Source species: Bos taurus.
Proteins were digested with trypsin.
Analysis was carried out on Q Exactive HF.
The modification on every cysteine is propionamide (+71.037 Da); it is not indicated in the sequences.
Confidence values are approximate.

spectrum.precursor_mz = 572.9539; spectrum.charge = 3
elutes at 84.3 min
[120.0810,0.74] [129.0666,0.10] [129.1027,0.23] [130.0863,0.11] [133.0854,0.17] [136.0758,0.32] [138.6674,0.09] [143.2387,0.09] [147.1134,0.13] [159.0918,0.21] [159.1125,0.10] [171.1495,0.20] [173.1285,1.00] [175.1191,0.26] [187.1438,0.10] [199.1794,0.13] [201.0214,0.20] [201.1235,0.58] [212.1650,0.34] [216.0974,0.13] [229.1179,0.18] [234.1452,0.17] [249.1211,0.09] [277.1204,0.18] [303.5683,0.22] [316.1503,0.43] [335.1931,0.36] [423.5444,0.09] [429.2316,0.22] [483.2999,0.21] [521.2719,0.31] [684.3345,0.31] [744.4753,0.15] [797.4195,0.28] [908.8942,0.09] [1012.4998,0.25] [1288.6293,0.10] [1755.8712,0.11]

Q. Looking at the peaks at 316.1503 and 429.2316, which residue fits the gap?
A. With a residue mass of 113.0841, leucine or isoleucine (L/I) matches the gap of 113.0813.

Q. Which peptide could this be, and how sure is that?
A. SLDIFESQLYWTSK
Confidence in the match: 99%

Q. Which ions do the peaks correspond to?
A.
120.0810	immonium F
129.1027	y1-H2O
130.0863	y1-NH3
136.0758	immonium Y
147.1134	y1
173.1285	a2
201.1235	b2
216.0974	int. SQ
229.1179	int. LD
234.1452	y2
249.1211	int. FE-CO
277.1204	int. FE
316.1503	b3
335.1931	y3
429.2316	b4
521.2719	y4
684.3345	y5
797.4195	y6
1288.6293	y10

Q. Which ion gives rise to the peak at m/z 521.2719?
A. m/z 521.2719: y4, the last 4 residues (WTSK), charge 1+.

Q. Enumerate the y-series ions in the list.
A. y1, y2, y3, y4, y5, y6 and y10.

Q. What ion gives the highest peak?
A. Ion: a2. m/z: 173.1285. Corresponds to the first 2 residues (SL), charge 1+, minus CO.

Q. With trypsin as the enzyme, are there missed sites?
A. There are none.